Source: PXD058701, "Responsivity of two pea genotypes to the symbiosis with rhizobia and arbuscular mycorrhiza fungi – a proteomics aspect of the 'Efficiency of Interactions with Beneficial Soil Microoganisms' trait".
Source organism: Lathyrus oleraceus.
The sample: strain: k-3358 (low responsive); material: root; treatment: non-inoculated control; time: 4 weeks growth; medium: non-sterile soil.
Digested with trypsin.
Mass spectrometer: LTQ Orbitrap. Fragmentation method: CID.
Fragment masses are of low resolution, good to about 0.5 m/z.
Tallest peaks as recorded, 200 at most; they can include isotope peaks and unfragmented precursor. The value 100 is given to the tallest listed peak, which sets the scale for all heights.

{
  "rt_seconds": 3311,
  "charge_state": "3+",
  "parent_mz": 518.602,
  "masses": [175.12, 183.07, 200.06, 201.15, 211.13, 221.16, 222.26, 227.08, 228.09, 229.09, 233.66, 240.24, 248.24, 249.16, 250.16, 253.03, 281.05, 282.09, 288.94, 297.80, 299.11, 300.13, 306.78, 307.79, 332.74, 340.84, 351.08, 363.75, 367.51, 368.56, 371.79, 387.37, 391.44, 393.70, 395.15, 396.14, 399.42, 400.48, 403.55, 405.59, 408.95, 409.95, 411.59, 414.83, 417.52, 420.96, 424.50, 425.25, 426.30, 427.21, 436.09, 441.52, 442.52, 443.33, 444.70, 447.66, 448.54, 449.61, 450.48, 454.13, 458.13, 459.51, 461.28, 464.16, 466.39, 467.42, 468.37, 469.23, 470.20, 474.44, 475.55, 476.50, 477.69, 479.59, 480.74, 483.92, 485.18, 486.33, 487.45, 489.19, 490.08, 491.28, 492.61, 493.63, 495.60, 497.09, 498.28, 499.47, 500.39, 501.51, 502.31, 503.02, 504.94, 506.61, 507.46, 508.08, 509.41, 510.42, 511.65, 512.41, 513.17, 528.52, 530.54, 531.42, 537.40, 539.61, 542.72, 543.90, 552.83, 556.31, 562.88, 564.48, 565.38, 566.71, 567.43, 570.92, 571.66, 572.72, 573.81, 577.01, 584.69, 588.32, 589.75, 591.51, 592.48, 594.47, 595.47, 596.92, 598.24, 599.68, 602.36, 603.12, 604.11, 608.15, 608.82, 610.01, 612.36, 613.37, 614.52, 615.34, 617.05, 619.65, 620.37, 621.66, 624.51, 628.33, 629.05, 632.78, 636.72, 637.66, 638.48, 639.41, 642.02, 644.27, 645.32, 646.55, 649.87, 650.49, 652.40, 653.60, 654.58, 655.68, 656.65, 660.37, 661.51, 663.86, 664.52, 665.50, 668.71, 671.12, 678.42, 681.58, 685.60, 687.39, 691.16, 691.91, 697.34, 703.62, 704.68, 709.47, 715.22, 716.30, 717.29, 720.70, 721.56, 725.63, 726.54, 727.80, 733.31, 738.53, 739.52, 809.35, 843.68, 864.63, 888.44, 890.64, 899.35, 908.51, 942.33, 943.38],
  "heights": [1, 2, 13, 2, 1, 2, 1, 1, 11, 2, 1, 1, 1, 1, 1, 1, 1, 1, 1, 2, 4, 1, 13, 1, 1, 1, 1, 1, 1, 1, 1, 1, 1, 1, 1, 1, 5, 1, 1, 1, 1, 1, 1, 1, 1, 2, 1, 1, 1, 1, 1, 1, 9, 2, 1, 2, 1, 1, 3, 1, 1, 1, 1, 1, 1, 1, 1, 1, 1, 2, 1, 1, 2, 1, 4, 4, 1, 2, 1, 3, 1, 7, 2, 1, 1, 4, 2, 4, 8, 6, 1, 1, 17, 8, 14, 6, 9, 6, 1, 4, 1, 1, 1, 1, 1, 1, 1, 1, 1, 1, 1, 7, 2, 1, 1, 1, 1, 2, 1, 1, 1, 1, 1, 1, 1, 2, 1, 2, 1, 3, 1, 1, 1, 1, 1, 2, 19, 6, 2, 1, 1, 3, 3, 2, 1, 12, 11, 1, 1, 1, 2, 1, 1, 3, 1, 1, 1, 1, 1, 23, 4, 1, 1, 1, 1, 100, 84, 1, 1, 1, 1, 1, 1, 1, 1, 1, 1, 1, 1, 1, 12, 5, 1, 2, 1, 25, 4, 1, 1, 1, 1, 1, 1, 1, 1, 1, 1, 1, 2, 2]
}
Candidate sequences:
  NLAQIDATDPPRDK (confidence 99%)
Calculated monoisotopic mass: 1552.7845 Da
Bonds covered: 5 of 13
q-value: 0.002
Neutral mass: 1552.784 Da
Order not fixed by the main ion series: N1-L2, I5-D6, A7-D9, P10-K14
Assignments:
663.86 → y12++
612.36 → y5
306.78 → y5++
200.06 → a2
628.33 → y11++
228.09 → b2
564.48 → y10++
613.37 → y5 M+1
299.11 → b3
450.48 → y8++
942.33 → b9
943.38 → b9 M+1